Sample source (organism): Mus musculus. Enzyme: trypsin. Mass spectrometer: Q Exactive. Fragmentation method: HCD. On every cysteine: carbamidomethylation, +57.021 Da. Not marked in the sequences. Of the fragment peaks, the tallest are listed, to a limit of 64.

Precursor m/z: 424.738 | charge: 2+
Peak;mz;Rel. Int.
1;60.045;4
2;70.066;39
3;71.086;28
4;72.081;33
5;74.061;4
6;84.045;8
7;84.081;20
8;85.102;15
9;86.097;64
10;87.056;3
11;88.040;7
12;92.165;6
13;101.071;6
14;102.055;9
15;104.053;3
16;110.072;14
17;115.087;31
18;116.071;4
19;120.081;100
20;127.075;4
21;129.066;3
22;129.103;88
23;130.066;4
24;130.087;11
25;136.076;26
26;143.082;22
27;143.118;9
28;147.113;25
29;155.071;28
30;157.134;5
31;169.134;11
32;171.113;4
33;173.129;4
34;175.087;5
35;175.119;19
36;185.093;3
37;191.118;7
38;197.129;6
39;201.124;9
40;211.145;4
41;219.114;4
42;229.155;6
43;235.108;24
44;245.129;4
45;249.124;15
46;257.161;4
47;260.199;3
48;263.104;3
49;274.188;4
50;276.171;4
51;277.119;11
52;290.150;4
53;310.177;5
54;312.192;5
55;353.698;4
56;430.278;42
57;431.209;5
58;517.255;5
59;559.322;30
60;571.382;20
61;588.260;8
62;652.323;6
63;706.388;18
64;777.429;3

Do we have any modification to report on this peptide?
No, there is none to report.

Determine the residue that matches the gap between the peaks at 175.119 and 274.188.
A gap of 99.069 fits valine (V), residue mass 99.068.

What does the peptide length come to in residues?
Length: 8 residues.

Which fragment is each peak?
120.081,F immonium
430.278,y4
72.081,V immonium
115.087,a2
559.322,y5
143.082,b2
175.119,y1
706.388,y6
102.055,E immonium
84.045,E-H2O immonium
353.698,y6(2+)
274.188,y2
257.161,y2-NH3
290.150,b3
777.429,y7

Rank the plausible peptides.
AAFEGVVR
Confidence: 99%
Alternatives: none